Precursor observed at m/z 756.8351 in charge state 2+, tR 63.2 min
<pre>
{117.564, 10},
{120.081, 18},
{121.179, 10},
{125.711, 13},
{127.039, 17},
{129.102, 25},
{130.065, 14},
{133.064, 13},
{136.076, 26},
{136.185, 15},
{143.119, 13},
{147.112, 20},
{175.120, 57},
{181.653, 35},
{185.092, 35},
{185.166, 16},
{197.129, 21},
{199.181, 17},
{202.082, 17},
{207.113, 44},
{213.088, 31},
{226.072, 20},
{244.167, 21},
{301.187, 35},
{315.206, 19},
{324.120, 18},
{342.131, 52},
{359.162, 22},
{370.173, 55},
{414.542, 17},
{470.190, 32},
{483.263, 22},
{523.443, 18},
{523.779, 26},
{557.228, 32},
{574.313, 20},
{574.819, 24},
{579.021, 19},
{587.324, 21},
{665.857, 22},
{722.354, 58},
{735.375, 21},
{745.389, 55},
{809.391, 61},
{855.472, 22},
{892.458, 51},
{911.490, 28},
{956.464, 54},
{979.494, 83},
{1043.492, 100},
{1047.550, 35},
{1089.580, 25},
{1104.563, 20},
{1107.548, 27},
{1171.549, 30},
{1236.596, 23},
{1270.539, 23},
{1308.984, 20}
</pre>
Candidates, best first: {"DPEQSFSATDLM[Oxidation]R": "almost certain"}
Mods: oxidation on M12
Monoisotopic mass: 1511.6562 Da
Explained intensity: 48%
Bonds covered: 7 of 12
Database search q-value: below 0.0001
Source protein: Hydroxyacyl-CoA dehydrogenase ChsB1 (chsB1, O53547)
Residues: 304-316
Neutral mass: 1511.656 Da
Order taken from the database: D1-P2, A8-M12
Interpreted peaks:
175.120	y1+
722.354	y6+
809.391	y7+
956.464	y8+
1043.492	y9+
1171.549	y10+
213.088	b2+
342.131	b3+
470.190	b4+
557.228	b5+
745.389	y7-CH4SO+
892.458	y8-CH4SO+
979.494	y9-CH4SO+
1107.548	y10-CH4SO+
1236.596	y11-CH4SO+
324.120	b3-H2O+
185.092	a2+
120.081	imm(F)

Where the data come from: In terms of species, the sample is from Mycobacterium tuberculosis H37Rv. Enzyme used for proteolysis: trypsin. The instrument in this experiment was Orbitrap Eclipse.